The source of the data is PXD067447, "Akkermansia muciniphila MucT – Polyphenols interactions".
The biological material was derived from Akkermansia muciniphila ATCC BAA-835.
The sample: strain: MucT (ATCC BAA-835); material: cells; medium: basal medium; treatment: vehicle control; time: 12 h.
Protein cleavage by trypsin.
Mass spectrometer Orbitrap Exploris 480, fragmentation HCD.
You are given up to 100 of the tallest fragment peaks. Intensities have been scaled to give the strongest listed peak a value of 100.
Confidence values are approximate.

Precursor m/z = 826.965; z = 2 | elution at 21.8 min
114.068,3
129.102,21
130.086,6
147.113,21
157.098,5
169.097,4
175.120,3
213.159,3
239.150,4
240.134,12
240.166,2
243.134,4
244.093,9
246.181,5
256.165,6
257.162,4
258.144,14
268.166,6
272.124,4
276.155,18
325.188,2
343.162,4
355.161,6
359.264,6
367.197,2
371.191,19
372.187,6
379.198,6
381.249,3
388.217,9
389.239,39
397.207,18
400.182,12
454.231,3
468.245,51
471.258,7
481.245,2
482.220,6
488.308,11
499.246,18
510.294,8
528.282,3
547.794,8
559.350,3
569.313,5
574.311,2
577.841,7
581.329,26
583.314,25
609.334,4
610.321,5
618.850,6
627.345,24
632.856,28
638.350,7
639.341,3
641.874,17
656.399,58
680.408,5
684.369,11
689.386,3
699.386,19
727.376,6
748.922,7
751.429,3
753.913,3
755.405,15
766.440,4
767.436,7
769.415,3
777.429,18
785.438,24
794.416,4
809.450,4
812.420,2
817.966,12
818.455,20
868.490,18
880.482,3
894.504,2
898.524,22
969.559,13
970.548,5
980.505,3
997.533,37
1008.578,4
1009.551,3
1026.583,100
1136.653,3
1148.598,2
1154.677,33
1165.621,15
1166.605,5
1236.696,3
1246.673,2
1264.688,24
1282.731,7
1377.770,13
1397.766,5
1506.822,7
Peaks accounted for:
129.102	a2
130.086	y1-NH3
147.113	y1
157.098	b2
169.097	int(PA)
213.159	int(VL)
243.134	int(IE)
244.093	int(DQ)
256.165	b3
257.162	int(QK)
258.144	y2-H2O
268.166	int(PAV)
272.124	int(GVD)
276.155	y2
343.162	int(VDQ)
371.191	b4
372.187	int(DQK)
381.249	int(PAVL)
389.239	y3
397.207	int(EPAV)
400.182	int(GVDQ)
471.258	a5
481.245	b5-H2O
482.220	b5-NH3
488.308	y4
499.246	b5
510.294	int(PAVLE)
547.794	b11++
559.350	y5
574.311	b12-H2O++
577.841	y11++
583.314	b12++
609.334	b6-H2O
610.321	b6-NH3
627.345	b6
632.856	b13++
641.874	y12++
656.399	y6
684.369	b7
689.386	b14++
699.386	y13++
748.922	y14++
753.913	b15++
755.405	b8
767.436	y7-H2O
777.429	y15++
785.438	y7
817.966	precursor-H2O++
818.455	precursor-NH3++
868.490	b9
898.524	y8
969.559	y9
980.505	b10-NH3
997.533	b10
1008.578	y10-H2O
1009.551	y10-NH3
1026.583	y10
1148.598	b12-NH3
1154.677	y11
1165.621	b12
1236.696	a13
1246.673	b13-H2O
1264.688	b13
1282.731	y12
1377.770	b14
1397.766	y13
1506.822	b15
Interpretation: VGVDQKGAIEPAVLEK (99%)
Modifications: none | Chemical formula: C73H125N19O24 | From protein: ATP-dependent 6-phosphofructokinase (pfkA, B2UL30) | Protein positions: 83-98 | Taxon: Akkermansia muciniphila | Order not shown by the fragments: none